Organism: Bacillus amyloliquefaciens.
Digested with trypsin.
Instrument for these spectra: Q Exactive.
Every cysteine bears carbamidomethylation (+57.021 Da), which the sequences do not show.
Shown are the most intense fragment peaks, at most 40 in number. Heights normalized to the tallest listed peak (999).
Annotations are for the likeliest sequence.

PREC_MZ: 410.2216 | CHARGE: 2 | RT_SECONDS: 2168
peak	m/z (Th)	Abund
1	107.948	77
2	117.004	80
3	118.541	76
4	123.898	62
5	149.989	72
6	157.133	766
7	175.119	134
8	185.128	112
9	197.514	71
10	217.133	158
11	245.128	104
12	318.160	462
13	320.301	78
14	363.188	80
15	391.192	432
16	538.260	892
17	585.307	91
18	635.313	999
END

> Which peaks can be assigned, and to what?
157.133 is a2, 175.119 is y1, 185.128 is b2, 217.133 is PF-CO internal, 245.128 is PF internal, 318.160 is y5++, 391.192 is y3, 538.260 is y4, 635.313 is y5

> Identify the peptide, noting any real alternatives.
AIPFSER
Estimated probability: 0.99

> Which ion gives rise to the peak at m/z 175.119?
The signal at m/z 175.119 is annotated y1: the last residue (R), charge 1+.

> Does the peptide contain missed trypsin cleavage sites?
None present.

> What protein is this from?
Glutathione hydrolase proenzyme (A0A1S5V3K5), residues 134 to 140; the same sequence is also encoded elsewhere (other genes: 3).